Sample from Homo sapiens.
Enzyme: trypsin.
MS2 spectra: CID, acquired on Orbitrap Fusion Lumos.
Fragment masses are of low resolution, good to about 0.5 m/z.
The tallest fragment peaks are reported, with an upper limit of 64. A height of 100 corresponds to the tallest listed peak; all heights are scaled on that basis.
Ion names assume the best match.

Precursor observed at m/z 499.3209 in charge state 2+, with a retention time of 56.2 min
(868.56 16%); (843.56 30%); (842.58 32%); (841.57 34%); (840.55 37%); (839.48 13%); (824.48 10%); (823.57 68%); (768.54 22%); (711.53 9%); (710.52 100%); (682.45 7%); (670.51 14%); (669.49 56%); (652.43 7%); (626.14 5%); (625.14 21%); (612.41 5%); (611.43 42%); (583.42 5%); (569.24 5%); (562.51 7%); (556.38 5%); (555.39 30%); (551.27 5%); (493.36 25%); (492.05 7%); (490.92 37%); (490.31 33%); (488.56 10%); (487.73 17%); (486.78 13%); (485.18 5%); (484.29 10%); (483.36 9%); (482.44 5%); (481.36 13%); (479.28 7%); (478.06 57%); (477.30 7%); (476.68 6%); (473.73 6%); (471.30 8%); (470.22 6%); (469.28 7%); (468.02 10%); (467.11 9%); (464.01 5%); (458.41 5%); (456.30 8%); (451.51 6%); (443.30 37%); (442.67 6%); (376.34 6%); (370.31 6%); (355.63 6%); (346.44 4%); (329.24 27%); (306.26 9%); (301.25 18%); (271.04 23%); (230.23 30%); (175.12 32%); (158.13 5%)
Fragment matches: b5+ = 710.52 | b6+ = 823.57 | y6+ = 669.49 | b4+ = 611.43 | b2+ = 443.30 | prec-H2O++ = 490.31 | y1+ = 175.12 | y5+ = 555.39 | b1+ = 329.24 | a1+ = 301.25 | y6+ isotope = 670.51 | b6+ isotope = 824.48 | b5+ isotope = 711.53 | a5+ = 682.45 | y6-NH3+ = 652.43 | y3-NH3+ = 370.31 | y4+ = 458.41 | b4+ isotope = 612.41 | y5+ isotope = 556.38 | a4+ = 583.42 | y1-NH3+ = 158.13
Leading candidate: [+229.1629]-VNPAVIR (prob. 0.99)
Chemical formula: C42[13C]4H81N12[15N]O11; Intensity explained: 46%; Cleavages seen: 6 of 6; Protein match: Sciellin (SCEL, O95171); Location: 514-520; Residues the ladder does not order: none